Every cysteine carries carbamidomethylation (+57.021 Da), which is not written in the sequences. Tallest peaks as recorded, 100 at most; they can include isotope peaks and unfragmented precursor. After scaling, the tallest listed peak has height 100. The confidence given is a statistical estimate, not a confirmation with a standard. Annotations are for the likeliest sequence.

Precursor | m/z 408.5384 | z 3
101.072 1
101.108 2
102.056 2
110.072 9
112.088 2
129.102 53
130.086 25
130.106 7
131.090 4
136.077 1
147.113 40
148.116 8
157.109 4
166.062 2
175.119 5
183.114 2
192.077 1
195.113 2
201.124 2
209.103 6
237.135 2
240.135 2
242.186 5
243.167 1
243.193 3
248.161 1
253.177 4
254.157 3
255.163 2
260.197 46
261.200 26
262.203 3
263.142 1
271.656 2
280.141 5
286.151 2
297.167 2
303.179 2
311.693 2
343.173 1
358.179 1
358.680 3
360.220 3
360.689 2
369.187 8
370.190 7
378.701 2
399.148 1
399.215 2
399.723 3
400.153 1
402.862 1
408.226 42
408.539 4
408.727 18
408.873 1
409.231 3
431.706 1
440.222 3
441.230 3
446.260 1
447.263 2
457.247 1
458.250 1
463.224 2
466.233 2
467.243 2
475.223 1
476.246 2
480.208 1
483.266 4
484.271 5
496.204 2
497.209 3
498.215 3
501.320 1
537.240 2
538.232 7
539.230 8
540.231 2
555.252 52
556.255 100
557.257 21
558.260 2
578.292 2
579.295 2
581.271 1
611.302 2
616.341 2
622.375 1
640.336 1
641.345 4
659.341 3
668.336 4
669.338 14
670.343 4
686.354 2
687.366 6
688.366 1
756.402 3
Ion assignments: 101.072 immonium Q | 101.108 immonium K | 102.056 immonium E | 110.072 immonium H | 129.102 y1-18 | 130.086 y1-17 | 130.106 y1-18 iso1 | 131.090 y1-17 iso1 | 147.113 y1 | 148.116 y1 iso1 | 402.862 parent-17(3+) | 408.539 parent(3+) | 408.873 parent(3+) iso1 | 431.706 b7(2+) | 475.223 b8(2+) | 476.246 y4 | 480.208 b4-18 | 483.266 y8-18(2+) | 611.302 b5
Peptide call: (-17.03)-QEKELHNSQK
Certainty: 98%
Other contenders: n/a
Modifications: cyclisation to pyroglutamate on the N-terminus; Precursor mass error: -0.7 ppm; Share of listed intensity explained: 25%; Bond coverage: 5 of 9; Protein's organism: Mus musculus; Neutral mass: 1222.593 Da; Order not shown by the fragments: Q1-L5

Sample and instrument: The biological material was derived from Mus musculus. Conditions of this sample: genotype: wild type; material: forebrain; extract: integral membrane fraction (carbonate-extracted); time: adult. For digestion, trypsin was used.